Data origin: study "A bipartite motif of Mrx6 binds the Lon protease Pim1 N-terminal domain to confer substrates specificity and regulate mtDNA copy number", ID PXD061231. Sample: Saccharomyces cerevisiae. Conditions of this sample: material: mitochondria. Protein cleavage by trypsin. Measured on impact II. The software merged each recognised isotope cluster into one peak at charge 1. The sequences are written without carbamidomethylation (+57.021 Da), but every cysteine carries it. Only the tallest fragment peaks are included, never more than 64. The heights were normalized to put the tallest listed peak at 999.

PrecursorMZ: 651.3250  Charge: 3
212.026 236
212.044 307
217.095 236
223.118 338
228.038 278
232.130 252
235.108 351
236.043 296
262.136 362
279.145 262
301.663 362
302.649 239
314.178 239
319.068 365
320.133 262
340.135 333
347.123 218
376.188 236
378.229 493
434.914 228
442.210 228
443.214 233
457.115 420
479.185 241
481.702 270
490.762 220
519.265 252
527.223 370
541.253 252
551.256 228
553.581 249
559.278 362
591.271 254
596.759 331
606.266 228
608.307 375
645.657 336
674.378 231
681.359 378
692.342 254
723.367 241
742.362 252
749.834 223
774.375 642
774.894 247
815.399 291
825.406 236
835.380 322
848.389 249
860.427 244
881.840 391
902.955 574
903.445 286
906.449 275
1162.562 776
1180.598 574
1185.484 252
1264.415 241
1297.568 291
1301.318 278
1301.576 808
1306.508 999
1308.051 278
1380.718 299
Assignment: FSAVNKLNDGDVTSEVEK (confidence 90%)
Modifications: none
Theoretical neutral mass: 1950.9535 Da
Explained intensity: 18%
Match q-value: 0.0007
Species: Saccharomyces cerevisiae
Observed mass: 1950.953 Da
Assigned peaks:
ion	m/z
y6	692.342
y8	906.449
y11++	596.759
y14++	774.375
y17++	902.955
b2	235.108
b5	519.265
b17++	903.445
y15-NH3++	815.399
b2-H2O	217.095
precursor-NH3+++	645.657